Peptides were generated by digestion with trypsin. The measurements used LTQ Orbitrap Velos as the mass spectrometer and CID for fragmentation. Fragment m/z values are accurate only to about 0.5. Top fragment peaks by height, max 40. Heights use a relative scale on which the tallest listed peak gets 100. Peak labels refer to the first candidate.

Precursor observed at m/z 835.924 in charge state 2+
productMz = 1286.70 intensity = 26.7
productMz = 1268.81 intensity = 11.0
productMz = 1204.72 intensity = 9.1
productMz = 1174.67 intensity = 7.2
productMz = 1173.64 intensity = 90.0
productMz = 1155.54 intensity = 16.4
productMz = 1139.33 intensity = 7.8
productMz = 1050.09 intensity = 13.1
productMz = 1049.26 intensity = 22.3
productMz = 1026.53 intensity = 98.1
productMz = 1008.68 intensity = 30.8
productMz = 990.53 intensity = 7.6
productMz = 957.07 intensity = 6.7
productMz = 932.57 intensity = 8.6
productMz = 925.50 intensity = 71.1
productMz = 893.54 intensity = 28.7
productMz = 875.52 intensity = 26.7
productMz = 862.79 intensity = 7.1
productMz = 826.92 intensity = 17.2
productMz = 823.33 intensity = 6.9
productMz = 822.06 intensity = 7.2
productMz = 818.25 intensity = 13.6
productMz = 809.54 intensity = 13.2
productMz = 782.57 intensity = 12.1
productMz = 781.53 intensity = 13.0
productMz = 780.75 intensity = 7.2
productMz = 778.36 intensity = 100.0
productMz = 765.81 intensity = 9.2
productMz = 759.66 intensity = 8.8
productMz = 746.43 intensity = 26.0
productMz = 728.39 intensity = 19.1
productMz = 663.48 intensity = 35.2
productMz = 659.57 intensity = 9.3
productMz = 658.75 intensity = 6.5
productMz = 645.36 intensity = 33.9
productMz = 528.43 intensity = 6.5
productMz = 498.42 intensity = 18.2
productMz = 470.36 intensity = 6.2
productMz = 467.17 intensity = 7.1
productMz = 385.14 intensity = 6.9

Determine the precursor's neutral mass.
A neutral mass of 1669.833 Da follows from (m/z − 1.00728) × 2.

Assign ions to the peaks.
y3 +YER = 467.17 | y5 +PV = 663.48 | y6 +D = 778.36 | y7 +F = 925.50 | y8 +T = 1026.53 | y9 +F = 1173.64 | y10 +L = 1286.70 | b4 = 385.14 | b5 +L = 498.42 | b6 +F = 645.36 | b7 +T = 746.43 | b8 +F = 893.54 | b9 +D = 1008.68 | b11 +PV = 1204.72 | y9-H2O = 1155.54 | b7-H2O = 728.39 | b8-H2O = 875.52 | b9-H2O = 990.53 | a5 = 470.36 | precursor-H2O++ = 826.92 | y9 iso1 = 1174.67

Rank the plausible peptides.
ADVVLFTFDPVYER (99%)

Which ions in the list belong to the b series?
b4, b5, b6, b7, b8, b9 and b11.

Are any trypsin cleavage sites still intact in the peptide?
Missed cleavages: none.

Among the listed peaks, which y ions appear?
y3, y5, y6, y7, y8, y9 and y10.

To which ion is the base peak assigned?
That peak, m/z 778.36, is y6: the last 6 residues (DPVYER), charge 1+.